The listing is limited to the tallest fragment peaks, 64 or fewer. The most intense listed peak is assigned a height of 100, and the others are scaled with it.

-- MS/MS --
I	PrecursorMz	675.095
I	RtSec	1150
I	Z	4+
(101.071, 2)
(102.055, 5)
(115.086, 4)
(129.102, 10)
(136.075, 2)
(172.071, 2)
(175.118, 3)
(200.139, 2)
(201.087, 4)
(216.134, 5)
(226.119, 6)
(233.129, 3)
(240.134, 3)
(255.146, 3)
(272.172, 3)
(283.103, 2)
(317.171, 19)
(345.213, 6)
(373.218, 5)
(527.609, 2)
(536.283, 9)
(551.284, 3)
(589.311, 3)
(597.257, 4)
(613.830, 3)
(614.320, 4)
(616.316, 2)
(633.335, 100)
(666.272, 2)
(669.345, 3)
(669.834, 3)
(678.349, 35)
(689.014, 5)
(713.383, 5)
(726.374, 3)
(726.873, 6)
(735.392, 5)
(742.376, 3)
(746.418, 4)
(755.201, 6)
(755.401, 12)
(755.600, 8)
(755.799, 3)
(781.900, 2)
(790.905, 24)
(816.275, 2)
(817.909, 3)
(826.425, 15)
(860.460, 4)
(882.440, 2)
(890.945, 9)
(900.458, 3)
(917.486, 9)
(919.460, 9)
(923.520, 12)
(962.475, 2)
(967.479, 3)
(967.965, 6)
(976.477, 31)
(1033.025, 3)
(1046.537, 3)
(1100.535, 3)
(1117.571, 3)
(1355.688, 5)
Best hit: KQVEEQIGRGTEPQAEGNIPYTPR
Certainty: confident
Other possibilities: none in contention
PTMs: none
Theoretical neutral mass: 2696.3518 Da
Bonds covered: 15 of 23
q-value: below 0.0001
Observed mass: 2696.351 Da
Residues the ladder does not order: K1-E5, I7-T11
Assigned peaks:
- immonium Q, 101.071
- immonium E, 102.055
- immonium Y, 136.075
- int. GN, 172.071
- y1, 175.118
- int. AE, 201.087
- int. PQ, 226.119
- b2-NH3, 240.134
- y2-NH3, 255.146
- y2, 272.172
- y5++, 317.171
- y3, 373.218
- b14+++, 527.609
- y4, 536.283
- b15+++, 551.284
- b11++, 613.830
- b5, 614.320
- y5-NH3, 616.316
- y5, 633.335
- b12-H2O++, 669.345
- b12-NH3++, 669.834
- b12++, 678.349
- b19+++, 689.014
- b13++, 726.873
- b6, 742.376
- y6, 746.418
- b14-H2O++, 781.900
- b14++, 790.905
- b15-NH3++, 817.909
- b15++, 826.425
- y7, 860.460
- b16-NH3++, 882.440
- b16++, 890.945
- y8-NH3, 900.458
- y8, 917.486
- b17++, 919.460
- b18-H2O++, 967.479
- b18-NH3++, 967.965
- b18++, 976.477
- b19++, 1033.025
- y9, 1046.537
- y10-NH3, 1100.535
- y10, 1117.571
- b12, 1355.688

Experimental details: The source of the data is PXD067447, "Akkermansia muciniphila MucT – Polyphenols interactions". The sample analysed here came from Akkermansia muciniphila ATCC BAA-835. Experimental condition: strain: MucT (ATCC BAA-835); material: cells; medium: basal medium; treatment: vehicle control; time: 21 h. Digestion enzyme: trypsin. Fragmentation by HCD; spectra measured on Orbitrap Exploris 480.